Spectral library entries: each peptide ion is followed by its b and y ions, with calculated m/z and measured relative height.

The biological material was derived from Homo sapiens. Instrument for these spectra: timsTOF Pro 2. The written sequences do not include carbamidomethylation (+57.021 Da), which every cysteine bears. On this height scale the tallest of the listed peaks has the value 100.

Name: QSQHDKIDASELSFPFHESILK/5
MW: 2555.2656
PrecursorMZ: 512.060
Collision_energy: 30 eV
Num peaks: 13
216.098 100 b2
363.711 50 y6²⁺
481.215 74 b4
485.771 72 y8²⁺
555.762 74 b10²⁺
559.306 62 y9²⁺
589.356 53 y5
596.242 25 b5
726.414 68 y6
873.483 44 y7
952.448 48 b8
970.536 12 y8
1110.517 33 b10

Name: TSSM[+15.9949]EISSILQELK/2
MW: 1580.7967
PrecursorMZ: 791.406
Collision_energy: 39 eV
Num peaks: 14
389.239 90 y3
423.154 7 b4
517.298 80 y4
552.197 87 b5
630.382 100 y5
665.281 88 b6
743.466 41 y6
752.313 78 b7
830.498 75 y7
917.530 75 y8
952.429 38 b9
1030.614 67 y9
1159.657 50 y10
1322.614 41 b12

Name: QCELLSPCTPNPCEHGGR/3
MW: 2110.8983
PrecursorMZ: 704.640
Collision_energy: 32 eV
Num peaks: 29
289.096 30 b2
289.162 38 y3
406.677 74 y7²⁺
418.139 32 b3
426.221 38 y4
463.698 14 y8²⁺
512.225 37 y9²⁺
531.223 65 b4
555.263 28 y5
562.749 33 y10²⁺
642.764 25 y11²⁺
644.307 65 b5
691.290 100 y12²⁺
715.294 58 y6
731.339 71 b6
734.806 100 y13²⁺
791.348 84 y14²⁺
812.347 49 y7
828.392 21 b7
847.891 52 y15²⁺
912.379 47 b15²⁺
912.412 31 y16²⁺
926.390 25 y8
992.427 23 y17²⁺
1023.443 44 y9
1089.470 29 b9
1124.490 32 y10
1284.521 33 y11
1381.574 27 y12

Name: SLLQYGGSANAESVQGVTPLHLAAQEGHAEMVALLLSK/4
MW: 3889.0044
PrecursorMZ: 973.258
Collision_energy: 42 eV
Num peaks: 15
314.207 62 b3
347.229 80 y3
442.266 89 b4
460.313 54 y4
605.329 60 b5
644.434 47 y6
662.351 55 b6
719.372 32 b7
743.503 59 y7
834.443 44 y16²⁺
877.441 88 b9
1064.583 61 y20²⁺
1115.107 100 y21²⁺
1193.152 58 y23²⁺
1450.271 69 y28²⁺

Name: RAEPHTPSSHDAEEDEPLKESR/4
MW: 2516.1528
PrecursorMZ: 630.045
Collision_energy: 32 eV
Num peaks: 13
316.690 69 y5²⁺
357.188 37 b3
365.216 68 y6²⁺
519.289 53 y4
551.772 50 y9²⁺
608.279 100 b11²⁺
692.347 39 b6
709.326 77 y12²⁺
729.425 56 y6
913.414 26 y16²⁺
963.937 74 y17²⁺
1102.537 38 y9
1231.580 20 y10

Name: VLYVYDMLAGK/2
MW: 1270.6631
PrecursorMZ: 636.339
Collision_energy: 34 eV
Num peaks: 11
275.171 81 y3
376.223 56 b3
388.255 46 y4
475.292 51 b4
519.296 44 y5
634.323 29 y6
638.355 40 b5
797.386 100 y7
896.455 63 y8
1059.518 56 y9
1172.602 14 y10

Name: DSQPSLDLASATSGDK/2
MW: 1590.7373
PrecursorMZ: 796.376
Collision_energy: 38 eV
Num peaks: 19
262.140 10 y2
331.125 74 b3
406.193 65 y4
428.178 50 b4
507.241 41 y5
515.210 56 b5
578.278 30 y6
628.294 44 b6
665.310 32 y7
736.347 100 y8
743.321 55 b7
849.431 58 y9
856.405 38 b8
927.442 35 b9
964.458 24 y10
1014.474 56 b10
1077.542 31 y11
1164.574 23 y12
1261.627 79 y13

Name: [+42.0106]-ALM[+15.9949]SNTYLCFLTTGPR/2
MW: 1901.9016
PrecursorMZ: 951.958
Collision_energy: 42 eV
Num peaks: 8
461.206 76 b4
531.289 88 y5
644.373 99 y6
676.297 88 b6
951.472 85 y8
952.444 100 b8
1259.543 92 b10
1372.628 85 b11

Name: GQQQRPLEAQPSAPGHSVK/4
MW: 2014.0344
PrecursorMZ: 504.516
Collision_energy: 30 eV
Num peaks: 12
314.146 60 b3
440.238 37 y9²⁺
470.272 35 y4
504.765 76 b9²⁺
527.294 37 y5
568.794 41 b10²⁺
624.346 100 y6
695.383 75 y7
808.442 35 b7
879.468 42 y9
937.485 34 b8
979.514 59 y18²⁺

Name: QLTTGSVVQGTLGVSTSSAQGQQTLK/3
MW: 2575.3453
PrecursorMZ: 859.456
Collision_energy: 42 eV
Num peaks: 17
361.245 59 y3
489.303 56 y4
617.362 73 y5
674.383 51 y6
687.367 44 b7
752.902 100 y15²⁺
786.436 56 b8
802.442 59 y7
803.426 59 y16²⁺
873.479 52 y8
914.494 58 b9
960.511 51 y9
971.516 64 b10
1047.543 36 y10
1148.591 43 y11
1235.623 36 y12
1242.669 60 b13

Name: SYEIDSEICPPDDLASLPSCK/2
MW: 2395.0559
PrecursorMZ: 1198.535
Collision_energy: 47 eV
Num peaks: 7
491.228 88 y4
604.312 92 y5
824.331 84 b7
937.415 72 b8
990.492 100 y9
1097.446 82 b9
1299.625 45 y12

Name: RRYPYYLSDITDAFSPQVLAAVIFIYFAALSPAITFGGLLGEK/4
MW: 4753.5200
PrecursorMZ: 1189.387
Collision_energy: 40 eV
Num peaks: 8
506.772 100 b7²⁺
645.359 90 y13²⁺
807.899 73 b13²⁺
820.456 77 y8
921.504 34 y9
1012.536 14 b7
1202.678 49 y12
1291.735 20 y25²⁺